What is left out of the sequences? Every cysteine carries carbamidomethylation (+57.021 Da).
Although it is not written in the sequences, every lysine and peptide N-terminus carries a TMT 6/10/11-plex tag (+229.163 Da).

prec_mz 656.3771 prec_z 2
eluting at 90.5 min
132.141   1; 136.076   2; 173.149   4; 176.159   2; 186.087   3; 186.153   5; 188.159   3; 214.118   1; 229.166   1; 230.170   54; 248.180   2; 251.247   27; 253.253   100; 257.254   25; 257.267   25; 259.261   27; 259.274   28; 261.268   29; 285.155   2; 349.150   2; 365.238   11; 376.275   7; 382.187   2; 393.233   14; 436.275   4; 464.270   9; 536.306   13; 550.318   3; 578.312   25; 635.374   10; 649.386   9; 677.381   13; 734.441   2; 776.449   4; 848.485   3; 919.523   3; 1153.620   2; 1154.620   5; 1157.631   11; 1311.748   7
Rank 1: YANVVCK
Certainty: firm
Formula: C53[13C]8H100N12[15N]2O15S
Calculated mass: 1310.7422 Da
Matched intensity: 39%
Bonds covered: 6 of 6
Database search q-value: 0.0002
From protein: Small ribosomal subunit protein uS13 (MGAL_10B015393, A0A8B6G0N3)
Position in protein: 40-46
Observed mass: 1310.740 Da
Order taken from the database: none
Peak labels: y1 +K at 376.275, y2 +C at 536.306, y3 +V at 635.374, y4 +V at 734.441, y5 +N at 848.485, y6 +A at 919.523, b1 +Y at 393.233, b2 +A at 464.270, b3 +N at 578.312, b4 +V at 677.381, b5 +V at 776.449, a1 at 365.238, a2 at 436.275, a3 at 550.318, a4 at 649.386, precursor at 1311.748, internal ANV at 285.155, immonium Y at 136.076, cleaved tag at 230.170

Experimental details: The sample derives from Mytilus galloprovincialis. Sample conditions: material: oocytes; multiplexed conditions: seawater control, DMSO 1.5 M, ethylene glycol 1.5 M, each cryoprotectant with flash freezing or monitored slow freezing; fraction: 5. The proteins underwent trypsin digestion. The instrument was LTQ Orbitrap Elite.